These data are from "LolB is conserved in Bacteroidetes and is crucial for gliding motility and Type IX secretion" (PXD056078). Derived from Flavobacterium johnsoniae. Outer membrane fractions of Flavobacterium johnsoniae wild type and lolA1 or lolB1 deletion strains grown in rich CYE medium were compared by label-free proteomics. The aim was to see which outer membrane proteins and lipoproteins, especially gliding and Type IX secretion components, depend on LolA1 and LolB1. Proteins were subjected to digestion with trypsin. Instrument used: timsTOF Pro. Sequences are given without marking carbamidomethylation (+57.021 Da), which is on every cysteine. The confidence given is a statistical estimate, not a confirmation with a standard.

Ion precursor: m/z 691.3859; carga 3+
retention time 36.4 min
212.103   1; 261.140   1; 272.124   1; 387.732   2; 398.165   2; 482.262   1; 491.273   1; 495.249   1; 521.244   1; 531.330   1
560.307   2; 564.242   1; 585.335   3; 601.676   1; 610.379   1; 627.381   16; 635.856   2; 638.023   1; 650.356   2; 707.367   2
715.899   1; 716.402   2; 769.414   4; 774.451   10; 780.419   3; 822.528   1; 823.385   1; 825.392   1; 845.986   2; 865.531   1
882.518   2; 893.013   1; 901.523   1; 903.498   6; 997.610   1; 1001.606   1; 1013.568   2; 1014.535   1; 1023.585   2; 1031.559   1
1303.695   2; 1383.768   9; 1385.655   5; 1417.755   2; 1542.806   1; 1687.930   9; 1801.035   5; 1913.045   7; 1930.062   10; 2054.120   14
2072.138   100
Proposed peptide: AAEIKEKLGTQEFPEILR (confidence 0.99)
PTMs: none
Monoisotopic mass: 2071.1314 Da
Precursor mass error: +2.2 ppm
Backbone bonds with an ion: 10 of 17
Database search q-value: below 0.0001
Neutral mass: 2071.136 Da
Interpreted peaks: precursor+ at 2072.138, y(5)+ at 627.381, y(16)+ at 1930.062, y(6)+ at 774.451, y(14)+ at 1687.930, y(16)-NH3+ at 1913.045, y(7)+ at 903.498, y(15)+ at 1801.035, y(13)++ at 780.419, b(11)++ at 585.335, y(6)++ at 387.732, b(10)-H2O+ at 1023.585, b(14)+ at 1542.806, y(8)+ at 1031.559, y(8)-NH3+ at 1014.535, b(3)+ at 272.124, b(8)-H2O+ at 865.531, y(12)++ at 715.899